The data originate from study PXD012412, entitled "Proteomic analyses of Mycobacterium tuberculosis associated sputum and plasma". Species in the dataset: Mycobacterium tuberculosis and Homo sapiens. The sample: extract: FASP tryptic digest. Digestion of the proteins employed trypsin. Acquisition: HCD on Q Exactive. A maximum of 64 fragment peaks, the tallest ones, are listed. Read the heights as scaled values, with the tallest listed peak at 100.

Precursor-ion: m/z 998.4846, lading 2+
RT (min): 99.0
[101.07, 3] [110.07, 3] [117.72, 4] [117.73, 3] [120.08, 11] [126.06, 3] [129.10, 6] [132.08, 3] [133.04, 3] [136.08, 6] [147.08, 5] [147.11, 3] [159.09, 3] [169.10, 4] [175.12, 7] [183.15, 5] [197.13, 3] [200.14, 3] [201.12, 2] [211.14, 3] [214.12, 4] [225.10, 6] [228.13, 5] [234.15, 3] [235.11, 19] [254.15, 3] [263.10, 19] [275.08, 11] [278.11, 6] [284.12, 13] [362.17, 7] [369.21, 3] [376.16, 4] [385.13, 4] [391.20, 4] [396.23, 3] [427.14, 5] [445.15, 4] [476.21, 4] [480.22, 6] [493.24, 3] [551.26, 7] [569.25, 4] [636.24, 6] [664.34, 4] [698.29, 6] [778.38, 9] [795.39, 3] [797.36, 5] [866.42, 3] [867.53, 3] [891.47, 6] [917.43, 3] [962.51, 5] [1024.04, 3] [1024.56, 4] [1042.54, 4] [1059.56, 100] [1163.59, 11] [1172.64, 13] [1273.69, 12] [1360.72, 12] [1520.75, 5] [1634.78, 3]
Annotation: immonium F 120.08 | immonium C(cam) 133.04 | immonium W 159.09 | int PA 169.10 | y1+ 175.12 | int LP-CO 183.15 | int LN-CO 200.14 | int LP 211.14 | int VN 214.12 | int LN 228.13 | a2+ 235.11 | b2+ 263.10 | int NC[Carbamidomethyl] 275.08 | b3+ 362.17 | y2-NH3+ 376.16 | int PALN 396.23 | b4+ 476.21 | y3+ 480.22 | y4+ 551.26 | b5+ 636.24 | y5+ 664.34 | y6+ 778.38 | y7+ 891.47 | y8+ 962.51 | y9-NH3+ 1042.54 | y9+ 1059.56 | y10+ 1172.64 | y11+ 1273.69 | y12+ 1360.72 | y13+ 1520.75 | y14+ 1634.78
Interpretation: DFVNC[Carbamidomethyl]STLPALNLASW[Dioxidation]R
Confidence: 0.90
PTMs: carbamidomethylation on C5 and dioxidation on W16 | Elemental formula: C87H134N24O28S | Precursor error: +1.3 ppm | Explained intensity: 68% | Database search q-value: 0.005 | Observed mass: 1994.955 Da